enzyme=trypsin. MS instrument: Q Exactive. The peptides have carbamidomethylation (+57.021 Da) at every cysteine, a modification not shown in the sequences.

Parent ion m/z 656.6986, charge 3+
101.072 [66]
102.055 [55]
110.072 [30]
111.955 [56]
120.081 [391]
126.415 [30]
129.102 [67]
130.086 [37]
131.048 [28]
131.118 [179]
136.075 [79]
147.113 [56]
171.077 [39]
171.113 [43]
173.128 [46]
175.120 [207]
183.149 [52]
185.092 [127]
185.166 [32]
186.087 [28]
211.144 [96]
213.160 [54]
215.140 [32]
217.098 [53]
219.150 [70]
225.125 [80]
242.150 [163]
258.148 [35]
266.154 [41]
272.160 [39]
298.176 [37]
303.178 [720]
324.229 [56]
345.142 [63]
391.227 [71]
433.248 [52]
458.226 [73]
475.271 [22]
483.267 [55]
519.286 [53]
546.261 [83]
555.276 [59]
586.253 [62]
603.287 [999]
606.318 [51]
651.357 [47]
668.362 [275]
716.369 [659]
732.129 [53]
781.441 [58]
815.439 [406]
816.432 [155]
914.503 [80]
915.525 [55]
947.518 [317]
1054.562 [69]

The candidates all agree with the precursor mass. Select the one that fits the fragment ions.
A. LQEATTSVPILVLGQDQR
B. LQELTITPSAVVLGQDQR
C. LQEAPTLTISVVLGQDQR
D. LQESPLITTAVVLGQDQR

D; LQESPLITTAVVLGQDQR. The matched b and y ions number 7 for A, 9 for B, 9 for C and 13 for D.

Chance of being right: 99%
Fragment matches:
101.072 imm. Q
102.055 imm. E
171.113 int(AV)
175.120 y1
183.149 int(PL-28)
185.092 int(SP)
185.166 int(VL-28)
186.087 int(GQ)
211.144 int(PL)
213.160 int(VL)
215.140 int(IT)
225.125 b2-17
242.150 b2
272.160 int(TAV)
298.176 int(SPL)
303.178 y2
324.229 int(PLI)
345.142 int(QES)
458.226 b4
546.261 y4
555.276 b5
586.253 y5-17
603.287 y5
668.362 b6
716.369 y6
781.441 b7
815.439 y7
914.503 y8
1054.562 b10